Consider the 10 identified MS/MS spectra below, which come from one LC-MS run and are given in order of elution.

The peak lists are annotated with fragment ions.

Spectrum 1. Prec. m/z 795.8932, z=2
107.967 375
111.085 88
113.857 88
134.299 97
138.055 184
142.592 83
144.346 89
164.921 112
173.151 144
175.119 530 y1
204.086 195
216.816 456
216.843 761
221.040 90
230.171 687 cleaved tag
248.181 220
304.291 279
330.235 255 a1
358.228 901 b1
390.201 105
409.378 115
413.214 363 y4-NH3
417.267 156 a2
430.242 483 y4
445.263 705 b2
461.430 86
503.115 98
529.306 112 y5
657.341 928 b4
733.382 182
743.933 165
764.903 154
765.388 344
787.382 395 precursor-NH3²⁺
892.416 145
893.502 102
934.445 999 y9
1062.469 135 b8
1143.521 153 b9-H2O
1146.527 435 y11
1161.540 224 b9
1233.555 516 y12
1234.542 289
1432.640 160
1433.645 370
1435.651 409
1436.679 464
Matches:
#1 [TMT6plex]-QSPDGTC[Carbamidomethyl]SVPSAR [almost certain]
Mods: a TMT 6/10/11-plex tag on the N-terminus and carbamidomethylation on C7 | Elemental formula: C61[13C]4H108N19[15N]O24S | Precursor error: +3.0 ppm | Stretches of unproven order: P3-D4, G5-S8, P10-A12

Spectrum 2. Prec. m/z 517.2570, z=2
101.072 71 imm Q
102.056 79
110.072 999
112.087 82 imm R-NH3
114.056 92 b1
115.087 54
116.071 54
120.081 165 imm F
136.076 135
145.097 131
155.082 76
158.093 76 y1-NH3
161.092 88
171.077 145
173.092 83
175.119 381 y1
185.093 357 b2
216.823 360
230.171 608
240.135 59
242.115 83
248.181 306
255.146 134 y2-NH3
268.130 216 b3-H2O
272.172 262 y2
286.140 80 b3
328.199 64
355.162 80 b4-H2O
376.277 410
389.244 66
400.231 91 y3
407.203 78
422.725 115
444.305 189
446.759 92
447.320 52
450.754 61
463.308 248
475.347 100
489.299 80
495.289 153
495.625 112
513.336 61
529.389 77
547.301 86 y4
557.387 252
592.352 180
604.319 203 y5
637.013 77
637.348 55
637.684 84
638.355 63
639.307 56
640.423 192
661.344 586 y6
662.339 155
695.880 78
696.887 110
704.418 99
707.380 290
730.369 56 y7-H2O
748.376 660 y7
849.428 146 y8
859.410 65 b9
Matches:
#1 [Acetyl]-AATSGGFQPR [almost certain]
Mods: acetylation on the N-terminus | Elemental formula: C44H68N14O15 | Precursor error: +0.6 ppm | Stretches of unproven order: none

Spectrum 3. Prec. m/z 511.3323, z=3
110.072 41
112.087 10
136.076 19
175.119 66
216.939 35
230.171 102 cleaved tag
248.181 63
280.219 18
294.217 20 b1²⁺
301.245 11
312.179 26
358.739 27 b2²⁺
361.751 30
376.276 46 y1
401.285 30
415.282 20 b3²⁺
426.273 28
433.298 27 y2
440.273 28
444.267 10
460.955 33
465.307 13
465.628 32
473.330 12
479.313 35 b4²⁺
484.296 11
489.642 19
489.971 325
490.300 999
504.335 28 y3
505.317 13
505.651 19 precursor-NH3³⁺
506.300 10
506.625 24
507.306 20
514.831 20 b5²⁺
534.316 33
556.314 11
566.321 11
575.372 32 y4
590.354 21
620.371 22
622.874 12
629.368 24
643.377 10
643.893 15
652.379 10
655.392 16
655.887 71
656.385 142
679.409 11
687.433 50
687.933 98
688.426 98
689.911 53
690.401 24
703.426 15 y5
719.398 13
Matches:
#1 [TMT6plex]-K[TMT6plex]ELQAAGK[TMT6plex] [highly likely]
Mods: a TMT 6/10/11-plex tag on the N-terminus, a TMT 6/10/11-plex tag on K1 and a TMT 6/10/11-plex tag on K8 | Elemental formula: C60[13C]12H125N14[15N]3O18 | Precursor error: +3.2 ppm | From protein: Glucose-6-phosphate isomerase (Gpi, Q6P6V0) | Stretches of unproven order: none

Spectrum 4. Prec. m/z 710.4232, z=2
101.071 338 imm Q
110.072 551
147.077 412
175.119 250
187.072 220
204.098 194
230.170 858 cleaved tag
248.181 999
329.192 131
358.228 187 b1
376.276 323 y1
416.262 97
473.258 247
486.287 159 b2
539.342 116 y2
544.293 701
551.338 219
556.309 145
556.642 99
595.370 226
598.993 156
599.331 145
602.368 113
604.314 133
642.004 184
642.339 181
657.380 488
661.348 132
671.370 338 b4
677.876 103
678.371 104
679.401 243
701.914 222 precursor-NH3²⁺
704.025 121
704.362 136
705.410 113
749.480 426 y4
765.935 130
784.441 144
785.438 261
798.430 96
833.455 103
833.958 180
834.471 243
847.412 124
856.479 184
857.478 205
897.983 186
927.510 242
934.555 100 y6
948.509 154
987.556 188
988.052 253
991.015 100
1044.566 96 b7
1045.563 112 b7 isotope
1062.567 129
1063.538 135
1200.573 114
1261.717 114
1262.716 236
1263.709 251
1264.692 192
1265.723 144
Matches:
#1 [TMT6plex]-QQGQPLYK[TMT6plex] [highly likely]
Mods: a TMT 6/10/11-plex tag on the N-terminus and a TMT 6/10/11-plex tag on K8 | Elemental formula: C59[13C]8H108N14[15N]2O17 | Precursor error: +2.2 ppm | From protein: Actin related protein 8 (Actr8, A0ABK0LPE7) | Stretches of unproven order: G3-Q4, P5-L6

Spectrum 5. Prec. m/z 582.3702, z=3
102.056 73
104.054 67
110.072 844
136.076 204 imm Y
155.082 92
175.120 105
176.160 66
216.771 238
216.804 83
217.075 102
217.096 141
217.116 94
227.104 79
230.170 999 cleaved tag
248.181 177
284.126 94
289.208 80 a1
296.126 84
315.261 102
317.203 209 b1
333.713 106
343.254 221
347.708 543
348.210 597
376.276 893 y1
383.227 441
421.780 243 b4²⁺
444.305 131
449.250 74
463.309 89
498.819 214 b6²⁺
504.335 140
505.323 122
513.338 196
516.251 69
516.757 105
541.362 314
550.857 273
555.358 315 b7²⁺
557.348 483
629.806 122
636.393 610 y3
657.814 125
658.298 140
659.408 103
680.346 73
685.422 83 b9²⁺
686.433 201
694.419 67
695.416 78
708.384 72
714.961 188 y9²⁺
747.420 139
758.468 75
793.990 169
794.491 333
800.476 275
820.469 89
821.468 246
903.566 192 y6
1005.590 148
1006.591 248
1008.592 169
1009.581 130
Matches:
#1 [TMT6plex]-SPAK[TMT6plex]PGIPYK[TMT6plex] [highly likely]
Mods: a TMT 6/10/11-plex tag on the N-terminus, a TMT 6/10/11-plex tag on K4 and a TMT 6/10/11-plex tag on K10 | Elemental formula: C74[13C]12H140N15[15N]3O19 | Precursor error: +1.8 ppm | From protein: proton-translocating NAD(P)(+) transhydrogenase (Nnt, A0A8I6A0P0) | Stretches of unproven order: P2-K4, P5-G6, P8-Y9

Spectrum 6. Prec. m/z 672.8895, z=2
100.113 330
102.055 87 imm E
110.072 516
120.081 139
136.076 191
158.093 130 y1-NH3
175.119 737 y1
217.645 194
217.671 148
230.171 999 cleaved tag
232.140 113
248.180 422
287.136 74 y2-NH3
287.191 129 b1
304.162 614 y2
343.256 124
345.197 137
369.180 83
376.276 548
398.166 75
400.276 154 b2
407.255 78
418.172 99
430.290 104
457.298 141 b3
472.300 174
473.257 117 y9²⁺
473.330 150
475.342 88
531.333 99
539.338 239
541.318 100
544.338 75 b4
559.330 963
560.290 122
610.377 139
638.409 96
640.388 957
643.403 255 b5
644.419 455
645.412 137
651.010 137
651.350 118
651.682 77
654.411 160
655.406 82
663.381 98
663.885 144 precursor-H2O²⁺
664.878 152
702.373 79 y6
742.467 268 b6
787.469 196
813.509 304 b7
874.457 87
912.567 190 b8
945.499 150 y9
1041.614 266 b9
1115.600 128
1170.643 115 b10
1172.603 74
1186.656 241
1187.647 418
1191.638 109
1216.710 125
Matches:
#1 [TMT6plex]-GLGSVVAVEER [almost certain]
Mods: a TMT 6/10/11-plex tag on the N-terminus | Elemental formula: C55[13C]4H102N15[15N]O19 | Precursor error: +2.4 ppm | Stretches of unproven order: none

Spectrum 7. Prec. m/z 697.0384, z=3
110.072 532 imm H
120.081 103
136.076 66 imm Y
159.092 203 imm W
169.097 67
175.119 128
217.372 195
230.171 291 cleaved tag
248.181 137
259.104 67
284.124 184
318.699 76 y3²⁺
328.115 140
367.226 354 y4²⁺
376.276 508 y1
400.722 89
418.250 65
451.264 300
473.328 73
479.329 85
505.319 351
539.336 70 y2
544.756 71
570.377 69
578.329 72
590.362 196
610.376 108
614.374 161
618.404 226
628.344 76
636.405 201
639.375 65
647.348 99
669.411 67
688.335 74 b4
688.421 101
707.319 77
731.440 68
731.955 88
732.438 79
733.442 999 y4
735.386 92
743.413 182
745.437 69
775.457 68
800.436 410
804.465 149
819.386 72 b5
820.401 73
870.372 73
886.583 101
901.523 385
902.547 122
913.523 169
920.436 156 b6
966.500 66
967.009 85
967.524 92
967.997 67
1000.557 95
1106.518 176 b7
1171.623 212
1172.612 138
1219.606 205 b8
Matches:
#1 [TMT6plex]-DNTQMTWIHPPYK[TMT6plex] [almost certain]
Mods: a TMT 6/10/11-plex tag on the N-terminus and a TMT 6/10/11-plex tag on K13 | Elemental formula: C90[13C]8H147N21[15N]2O25S | Precursor error: +3.1 ppm | From protein: Immunoglobulin superfamily member 1 (Igsf1, Q925N6) | Stretches of unproven order: D1-Q4

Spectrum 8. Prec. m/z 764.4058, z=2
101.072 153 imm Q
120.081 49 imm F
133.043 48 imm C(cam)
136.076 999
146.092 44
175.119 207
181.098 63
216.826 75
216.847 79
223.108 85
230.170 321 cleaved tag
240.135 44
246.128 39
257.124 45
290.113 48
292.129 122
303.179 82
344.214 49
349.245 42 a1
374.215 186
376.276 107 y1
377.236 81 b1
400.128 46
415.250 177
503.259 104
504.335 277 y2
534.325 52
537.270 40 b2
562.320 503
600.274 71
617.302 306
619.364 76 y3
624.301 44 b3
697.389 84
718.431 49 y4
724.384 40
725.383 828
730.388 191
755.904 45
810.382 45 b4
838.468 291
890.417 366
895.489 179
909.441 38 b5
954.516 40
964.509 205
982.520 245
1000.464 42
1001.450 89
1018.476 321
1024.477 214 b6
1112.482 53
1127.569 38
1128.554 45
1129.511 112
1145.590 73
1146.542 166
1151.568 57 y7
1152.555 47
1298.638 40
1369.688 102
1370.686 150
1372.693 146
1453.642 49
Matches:
#1 [TMT6plex]-FC[Carbamidomethyl]SWVDQK[TMT6plex] [highly likely]
Mods: a TMT 6/10/11-plex tag on the N-terminus, carbamidomethylation on C2 and a TMT 6/10/11-plex tag on K8 | Elemental formula: C64[13C]8H108N14[15N]2O18S | Precursor error: +0.9 ppm | From protein: Phosphoglycerate mutase (Bpgm, Q7TP58) | Stretches of unproven order: none
Probably co-isolated: [TMT6plex]-NAFYIGSYQQC[Carbamidomethyl]INEAQR (3+, m/z 764.38): 175.12 is y1, 303.18 is y2, 374.22 is y3, 415.25 is b2, 503.26 is y4, 562.32 is b3, 617.30 is y5, 725.38 is b4, 730.39 is y6, 838.47 is b5, 890.42 is y7, 895.49 is b6, 982.52 is b7, 1018.48 is y8, 1145.59 is b8, 1453.64 is y12

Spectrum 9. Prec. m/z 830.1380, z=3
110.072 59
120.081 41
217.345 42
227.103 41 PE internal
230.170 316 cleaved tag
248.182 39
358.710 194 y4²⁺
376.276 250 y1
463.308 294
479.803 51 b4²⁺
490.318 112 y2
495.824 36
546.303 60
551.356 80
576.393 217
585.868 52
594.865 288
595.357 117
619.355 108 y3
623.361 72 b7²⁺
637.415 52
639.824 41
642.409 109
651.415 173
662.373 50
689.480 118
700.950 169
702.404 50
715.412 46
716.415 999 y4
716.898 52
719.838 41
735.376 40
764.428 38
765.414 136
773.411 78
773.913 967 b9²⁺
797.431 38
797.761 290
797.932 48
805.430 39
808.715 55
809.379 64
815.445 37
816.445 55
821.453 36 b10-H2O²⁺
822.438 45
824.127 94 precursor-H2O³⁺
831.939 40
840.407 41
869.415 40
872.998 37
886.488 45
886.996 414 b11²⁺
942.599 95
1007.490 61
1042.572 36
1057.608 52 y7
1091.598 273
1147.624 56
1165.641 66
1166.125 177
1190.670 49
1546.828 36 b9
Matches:
#1 [TMT6plex]-ELK[TMT6plex]ETEGWDILPENK[TMT6plex] [almost certain]
Mods: a TMT 6/10/11-plex tag on the N-terminus, a TMT 6/10/11-plex tag on K3 and a TMT 6/10/11-plex tag on K15 | Elemental formula: C104[13C]12H185N22[15N]3O34 | Precursor error: +3.7 ppm | From protein: Aspartyl aminopeptidase (Dnpep, A6JW17) | Stretches of unproven order: E1-E4, T5-G7

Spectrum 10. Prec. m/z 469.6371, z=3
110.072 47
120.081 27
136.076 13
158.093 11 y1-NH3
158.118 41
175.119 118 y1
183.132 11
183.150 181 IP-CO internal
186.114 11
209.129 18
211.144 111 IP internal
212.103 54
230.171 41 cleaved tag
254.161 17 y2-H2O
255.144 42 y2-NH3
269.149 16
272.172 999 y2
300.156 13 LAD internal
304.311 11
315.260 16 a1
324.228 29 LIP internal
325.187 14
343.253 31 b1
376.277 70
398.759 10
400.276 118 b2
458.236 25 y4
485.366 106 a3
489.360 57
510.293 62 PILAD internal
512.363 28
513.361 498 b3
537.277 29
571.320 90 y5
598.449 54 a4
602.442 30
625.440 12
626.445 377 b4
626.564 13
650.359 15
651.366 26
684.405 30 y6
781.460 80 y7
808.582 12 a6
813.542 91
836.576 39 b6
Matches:
#1 [TMT6plex]-LGLIPILADPR [almost certain]
Mods: a TMT 6/10/11-plex tag on the N-terminus | Elemental formula: C63[13C]4H116N15[15N]O16 | Precursor error: +2.5 ppm | Stretches of unproven order: A8-D9

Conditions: The sample was taken from Rattus norvegicus. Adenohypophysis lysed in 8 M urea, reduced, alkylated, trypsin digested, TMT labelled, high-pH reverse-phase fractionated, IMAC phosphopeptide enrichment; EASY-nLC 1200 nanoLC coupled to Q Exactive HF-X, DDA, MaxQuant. Recorded for this sample: material: adenohypophysis; multiplexed conditions: negative control and GnRH (gonadorelin) treated. The sample was digested using trypsin. Fragmentation method: HCD.